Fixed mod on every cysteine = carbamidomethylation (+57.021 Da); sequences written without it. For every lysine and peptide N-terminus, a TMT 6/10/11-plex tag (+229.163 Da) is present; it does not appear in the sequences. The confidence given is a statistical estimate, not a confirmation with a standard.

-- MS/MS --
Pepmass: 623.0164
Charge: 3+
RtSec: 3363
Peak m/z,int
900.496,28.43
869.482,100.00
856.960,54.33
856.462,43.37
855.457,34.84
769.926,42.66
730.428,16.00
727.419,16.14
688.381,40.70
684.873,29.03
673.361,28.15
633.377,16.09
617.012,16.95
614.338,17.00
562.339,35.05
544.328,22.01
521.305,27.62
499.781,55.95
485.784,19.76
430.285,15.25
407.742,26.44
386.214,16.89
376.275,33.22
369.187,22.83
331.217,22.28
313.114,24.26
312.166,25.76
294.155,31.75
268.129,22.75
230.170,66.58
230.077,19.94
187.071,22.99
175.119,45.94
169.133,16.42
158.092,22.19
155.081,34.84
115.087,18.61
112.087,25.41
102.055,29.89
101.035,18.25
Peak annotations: 112.09 [imm R-NH3] | 155.08 [internal GP] | 158.09 [y1-NH3] | 175.12 [y1] | 230.17 [whole tag] | 312.17 [y3-NH3] | 331.22 [b1] | 369.19 [y4-NH3] | 386.21 [y4] | 430.29 [b2] | 499.78 [b8++] | 544.33 [b3] | 614.34 [b4-NH3] | 617.01 [precursor-H2O+++] | 673.36 [y7] | 684.87 [b12++] | 688.38 [b5] | 769.93 [b14++] | 869.48 [y9]
ID: TVNSGPGRPVSSLGPGR
Estimated probability: 99%
Also possible: none
Monoisotopic mass: 1866.0274 Da | Explained intensity: 54% | Bond coverage: 10 of 16 | Source protein: Protein SPT2 homolog (Spty2d1, Q68FG3) | Residues: 505-521 | Organism: Mus musculus | Observed mass: 1866.027 Da

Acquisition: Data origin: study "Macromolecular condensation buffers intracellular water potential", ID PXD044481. Sample species: Mus musculus. Sample conditions: material: primary lung fibroblasts; tmt channels: control, hypoosmotic, hyperosmotic, low temperature, high temperature (duplicates) mixed in one run. Proteins were digested with trypsin. Measured on Q Exactive (HCD).